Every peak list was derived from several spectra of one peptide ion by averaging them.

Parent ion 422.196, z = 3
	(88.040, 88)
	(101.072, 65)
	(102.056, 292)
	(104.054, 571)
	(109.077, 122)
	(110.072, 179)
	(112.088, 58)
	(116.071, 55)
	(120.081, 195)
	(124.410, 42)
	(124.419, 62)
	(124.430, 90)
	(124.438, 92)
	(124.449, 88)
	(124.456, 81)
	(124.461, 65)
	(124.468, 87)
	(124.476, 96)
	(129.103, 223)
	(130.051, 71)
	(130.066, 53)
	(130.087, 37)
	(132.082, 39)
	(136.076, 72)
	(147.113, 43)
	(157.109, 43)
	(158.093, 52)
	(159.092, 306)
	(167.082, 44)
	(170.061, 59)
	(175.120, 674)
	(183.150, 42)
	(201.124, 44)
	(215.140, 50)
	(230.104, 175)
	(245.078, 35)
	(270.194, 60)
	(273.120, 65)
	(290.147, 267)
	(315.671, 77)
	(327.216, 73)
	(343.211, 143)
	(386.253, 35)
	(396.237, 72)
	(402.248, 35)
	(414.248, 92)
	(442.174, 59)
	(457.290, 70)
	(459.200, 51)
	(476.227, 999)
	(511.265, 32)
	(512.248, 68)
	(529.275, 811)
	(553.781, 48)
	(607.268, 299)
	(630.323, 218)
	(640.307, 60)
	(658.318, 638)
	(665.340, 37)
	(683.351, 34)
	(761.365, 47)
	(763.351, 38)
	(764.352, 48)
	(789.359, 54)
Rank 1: RIGSDEMWDR [99%]
Molecular formula: C52H81N17O18S; Calculated monoisotopic mass: 1263.5666 Da; Share of listed intensity explained: 70%; Protein match: Threonine--tRNA ligase (thrS, P0A8M3); Taxon: Escherichia coli
Interpreted peaks:
	(88.040, 88) (imm(D))
	(101.072, 65) (n/a)
	(102.056, 292) (imm(E))
	(104.054, 571) (imm(M))
	(109.077, 122) (n/a)
	(110.072, 179) (n/a)
	(112.088, 58) (imm(R-NH3))
	(116.071, 55) (n/a)
	(120.081, 195) (n/a)
	(124.410, 42) (n/a)
	(124.419, 62) (n/a)
	(124.430, 90) (n/a)
	(124.438, 92) (n/a)
	(124.449, 88) (n/a)
	(124.456, 81) (n/a)
	(124.461, 65) (n/a)
	(124.468, 87) (n/a)
	(124.476, 96) (n/a)
	(129.103, 223) (n/a)
	(130.051, 71) (n/a)
	(130.066, 53) (n/a)
	(130.087, 37) (n/a)
	(132.082, 39) (n/a)
	(136.076, 72) (n/a)
	(147.113, 43) (n/a)
	(157.109, 43) (y1-H2O)
	(158.093, 52) (y1-NH3)
	(159.092, 306) (imm(W))
	(167.082, 44) (n/a)
	(170.061, 59) (n/a)
	(175.120, 674) (y1)
	(183.150, 42) (n/a)
	(201.124, 44) (n/a)
	(215.140, 50) (n/a)
	(230.104, 175) (y3-NH3²⁺)
	(245.078, 35) (internal DE)
	(270.194, 60) (b2)
	(273.120, 65) (y2-NH3)
	(290.147, 267) (y2)
	(315.671, 77) (n/a)
	(327.216, 73) (b3)
	(343.211, 143) (n/a)
	(386.253, 35) (a4)
	(396.237, 72) (b4-H2O)
	(402.248, 35) (n/a)
	(414.248, 92) (b4)
	(442.174, 59) (n/a)
	(457.290, 70) (n/a)
	(459.200, 51) (y3-NH3)
	(476.227, 999) (y3)
	(511.265, 32) (b5-H2O)
	(512.248, 68) (b5-NH3)
	(529.275, 811) (b5)
	(553.781, 48) (n/a)
	(607.268, 299) (y4)
	(630.323, 218) (a6)
	(640.307, 60) (b6-H2O)
	(658.318, 638) (b6)
	(665.340, 37) (n/a)
	(683.351, 34) (n/a)
	(761.365, 47) (a7)
	(763.351, 38) (n/a)
	(764.352, 48) (n/a)
	(789.359, 54) (b7)

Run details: The sample derives from Escherichia coli. These are HCD spectra.